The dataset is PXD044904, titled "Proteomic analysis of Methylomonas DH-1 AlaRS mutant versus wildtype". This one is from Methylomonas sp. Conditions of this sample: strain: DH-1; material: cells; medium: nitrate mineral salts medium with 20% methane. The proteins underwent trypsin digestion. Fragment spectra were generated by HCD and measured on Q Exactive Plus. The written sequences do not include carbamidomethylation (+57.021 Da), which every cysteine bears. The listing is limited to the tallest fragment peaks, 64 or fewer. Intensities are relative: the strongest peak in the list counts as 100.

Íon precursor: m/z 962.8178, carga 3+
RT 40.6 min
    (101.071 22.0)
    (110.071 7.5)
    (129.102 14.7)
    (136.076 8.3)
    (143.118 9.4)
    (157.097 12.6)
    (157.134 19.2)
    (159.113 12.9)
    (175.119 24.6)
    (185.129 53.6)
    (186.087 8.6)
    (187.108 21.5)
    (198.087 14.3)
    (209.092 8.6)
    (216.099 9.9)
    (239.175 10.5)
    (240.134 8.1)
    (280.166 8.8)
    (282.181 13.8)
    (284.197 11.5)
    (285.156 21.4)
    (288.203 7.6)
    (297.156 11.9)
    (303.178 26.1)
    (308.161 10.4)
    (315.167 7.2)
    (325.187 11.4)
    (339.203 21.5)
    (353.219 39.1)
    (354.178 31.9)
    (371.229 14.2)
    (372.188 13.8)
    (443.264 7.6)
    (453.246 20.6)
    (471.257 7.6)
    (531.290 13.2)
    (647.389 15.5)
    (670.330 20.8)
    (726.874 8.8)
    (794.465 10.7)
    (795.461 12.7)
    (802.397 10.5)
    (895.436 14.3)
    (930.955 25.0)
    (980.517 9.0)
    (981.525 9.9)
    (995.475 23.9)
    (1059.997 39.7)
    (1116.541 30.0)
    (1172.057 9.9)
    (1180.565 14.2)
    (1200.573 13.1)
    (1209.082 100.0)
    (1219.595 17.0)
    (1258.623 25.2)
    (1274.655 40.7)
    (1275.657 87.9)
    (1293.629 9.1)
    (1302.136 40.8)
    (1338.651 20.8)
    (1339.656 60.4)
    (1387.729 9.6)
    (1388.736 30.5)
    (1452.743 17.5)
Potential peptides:
- LAVSVGQLEEAWNNRPSEFVEVEQR | 0.99
Elemental formula: C126H196N36O42
Precursor mass error: +0.3 ppm
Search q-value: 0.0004
Protein match: Chromosome segregation protein SMC (A1356_21005, A0AA91D8I9)
Neutral mass: 2885.432 Da
Order taken from the database: L1-A2, N13-R15, P16-E21, V22-E23
Marked peaks:
101.07 imm Q
157.13 a2
159.11 int VS-CO
175.12 y1
185.13 b2
186.09 int GQ
187.11 int VS
284.20 b3
303.18 y2
353.22 b4-H2O
371.23 b4
531.29 y4
802.40 y13 2+
895.44 y14 2+
930.96 y15 2+
995.48 y16 2+
1060.00 y17 2+
1116.54 y18 2+
1172.06 y19-NH3 2+
1180.57 y19 2+
1200.57 y20-NH3 2+
1209.08 y20 2+
1219.60 y10
1258.62 y21 2+
1302.14 y22 2+
Apparently also in the isolation window: GVQSVLPNM[Oxidation]GEFPYVLR/2 at m/z 961.50, with b2 157.10, b3 285.16, y2 288.20, b4 372.19, b5 471.26, y5 647.39, y8 980.52, y11 1338.65